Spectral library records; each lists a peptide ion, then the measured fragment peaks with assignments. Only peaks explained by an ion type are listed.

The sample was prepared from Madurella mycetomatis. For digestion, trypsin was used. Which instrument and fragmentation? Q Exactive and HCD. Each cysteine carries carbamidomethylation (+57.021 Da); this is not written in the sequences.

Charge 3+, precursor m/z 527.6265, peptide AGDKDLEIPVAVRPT
217.118   14 <y2>
228.134   12 <y4-NH3 2+>
268.165   17 <internal-PVA>
327.212   19 <internal-AVR>
356.192   12 <y3-NH3>
358.160   7 <internal-DLE>
370.226   10 <y7 2+>
372.189   9 <b4>
373.222   4 <y3>
426.283   6 <internal-VAVR>
469.203   10 <b5-H2O>
472.292   17 <y4>
487.215   19 <b5>
523.332   12 <internal-PVAVR>
543.326   100 <y5>
600.295   18 <b6>
642.394   74 <y6>
711.339   9 <b7-H2O>
729.342   42 <b7>
739.446   89 <y7>
842.426   21 <b8>
Match confidence: almost certain